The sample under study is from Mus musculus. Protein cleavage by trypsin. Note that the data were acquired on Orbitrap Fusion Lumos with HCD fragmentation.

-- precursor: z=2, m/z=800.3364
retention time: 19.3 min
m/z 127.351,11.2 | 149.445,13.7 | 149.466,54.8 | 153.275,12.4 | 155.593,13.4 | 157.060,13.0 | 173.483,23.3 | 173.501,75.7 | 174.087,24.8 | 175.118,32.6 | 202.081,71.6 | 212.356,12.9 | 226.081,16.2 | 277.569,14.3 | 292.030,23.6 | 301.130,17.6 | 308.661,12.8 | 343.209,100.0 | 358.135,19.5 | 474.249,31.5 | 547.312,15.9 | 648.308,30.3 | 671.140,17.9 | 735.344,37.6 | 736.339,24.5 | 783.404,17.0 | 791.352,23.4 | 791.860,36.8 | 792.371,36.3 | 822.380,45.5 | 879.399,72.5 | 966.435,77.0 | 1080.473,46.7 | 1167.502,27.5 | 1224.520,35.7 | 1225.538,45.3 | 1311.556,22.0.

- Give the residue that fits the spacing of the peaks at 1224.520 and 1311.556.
  The separation is 87.036, consistent with serine (S) at residue mass 87.032.

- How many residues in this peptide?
  Residue count: 17.

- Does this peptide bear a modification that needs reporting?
  None to report.

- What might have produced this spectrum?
  NSSSGSNSGSSSSMPAR
Conf.: 0.99

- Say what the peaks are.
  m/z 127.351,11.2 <unknown> | 149.445,13.7 <unknown> | 149.466,54.8 <unknown> | 153.275,12.4 <unknown> | 155.593,13.4 <unknown> | 157.060,13.0 <unknown> | 173.483,23.3 <unknown> | 173.501,75.7 <unknown> | 174.087,24.8 <a2> | 175.118,32.6 <y1> | 202.081,71.6 <b2> | 212.356,12.9 <unknown> | 226.081,16.2 <unknown> | 277.569,14.3 <unknown> | 292.030,23.6 <unknown> | 301.130,17.6 <unknown> | 308.661,12.8 <unknown> | 343.209,100.0 <y3> | 358.135,19.5 <b4-H2O> | 474.249,31.5 <y4> | 547.312,15.9 <unknown> | 648.308,30.3 <y6> | 671.140,17.9 <unknown> | 735.344,37.6 <y7> | 736.339,24.5 <unknown> | 783.404,17.0 <unknown> | 791.352,23.4 <unknown> | 791.860,36.8 <unknown> | 792.371,36.3 <unknown> | 822.380,45.5 <y8> | 879.399,72.5 <y9> | 966.435,77.0 <y10> | 1080.473,46.7 <y11> | 1167.502,27.5 <y12> | 1224.520,35.7 <y13> | 1225.538,45.3 <unknown> | 1311.556,22.0 <y14>.

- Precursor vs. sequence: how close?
  Referenced to the computed m/z of 800.3368, the error is -0.5 ppm.